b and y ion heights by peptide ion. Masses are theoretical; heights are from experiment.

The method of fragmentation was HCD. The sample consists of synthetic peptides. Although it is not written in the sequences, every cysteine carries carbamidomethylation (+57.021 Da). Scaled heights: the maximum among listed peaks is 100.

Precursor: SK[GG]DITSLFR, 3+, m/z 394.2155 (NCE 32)
522.303 <100> <y4>
623.351 <55> <y5>
322.187 <53> <y2>
435.271 <37> <y3>
445.204 <35> <b3>
175.119 <25> <y1>
330.177 <12> <b2>
558.288 <10> <b4>
223.106 <4> <b3^2+>
851.462 <3> <y7>
736.435 <2> <y6>
218.139 <1> <y3^2+>

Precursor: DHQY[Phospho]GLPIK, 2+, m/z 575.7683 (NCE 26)
253.093 <100> <b2>
794.287 <90> <b6>
518.255 <83> <y8^2+>
357.250 <71> <y3>
147.113 <53> <y1>
898.443 <45> <y7>
1004.424 <32> <b8>
770.385 <30> <y6>
381.152 <19> <b3>
527.355 <12> <y5>
681.203 <12> <b5>
624.181 <10> <b4>
260.197 <9> <y2>
446.173 <8> <b7^2+>
891.340 <5> <b7>
470.334 <3> <y4>
397.647 <2> <b6^2+>
449.725 <2> <y7^2+>

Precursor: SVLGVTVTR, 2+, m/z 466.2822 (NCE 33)
632.373 <100> <y6>
745.457 <96> <y7>
187.108 <43> <b2>
476.283 <43> <y4>
575.351 <16> <y5>
175.119 <14> <y1>
375.235 <8> <y3>
357.213 <5> <b4>
276.167 <3> <y2>
300.192 <3> <b3>
373.232 <2> <y7^2+>

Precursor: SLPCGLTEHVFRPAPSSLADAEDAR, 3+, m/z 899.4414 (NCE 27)
1248.600 <100> <y23^2+>
246.156 <71> <y2>
1120.059 <57> <y21^2+>
1035.006 <50> <y19^2+>
919.961 <36> <y17^2+>
1200.074 <36> <y22^2+>
984.482 <29> <y18^2+>
201.123 <21> <b2>
801.897 <21> <y15^2+>
851.431 <21> <y16^2+>
1091.548 <21> <y20^2+>
561.263 <14> <y5>
728.363 <14> <y14^2+>
1226.084 <14> <b23^2+>
1299.618 <14> <y13>
175.119 <7> <y1>
676.290 <7> <y6>
1094.530 <7> <b10>
1131.528 <7> <y11>

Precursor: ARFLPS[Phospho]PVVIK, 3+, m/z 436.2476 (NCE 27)
488.298 <100> <b4>
375.214 <44> <b3>
410.222 <35> <y7^2+>
147.113 <31> <y1>
458.334 <20> <y4>
359.265 <17> <y3>
260.197 <16> <y2>
555.386 <15> <y5>
278.197 <13> <y5^2+>
228.146 <9> <b2>
1047.539 <3> <b9>

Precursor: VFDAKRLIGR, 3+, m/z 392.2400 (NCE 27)
538.322 <100> <y9^2+>
464.788 <76> <y8^2+>
407.275 <22> <y7^2+>
247.144 <2> <b2>
371.756 <2> <y6^2+>
175.119 <1> <y1>
458.309 <1> <y4>

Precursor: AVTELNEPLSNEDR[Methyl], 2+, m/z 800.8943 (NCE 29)
844.416 <100> <y7>
1087.501 <51> <y9>
973.458 <24> <y8>
1200.585 <18> <y10>
401.203 <13> <b4>
171.113 <10> <b2>
634.279 <10> <y5>
757.373 <9> <b7>
189.135 <8> <y1>
272.160 <8> <b3>
514.287 <6> <b5>
304.162 <5> <y2>
547.247 <5> <y4>
1329.628 <5> <y11>
747.363 <4> <y6>
1430.676 <4> <y12>
422.712 <3> <y7^2+>
600.796 <3> <y10^2+>
628.330 <3> <b6>
715.842 <3> <y12^2+>
433.204 <2> <y3>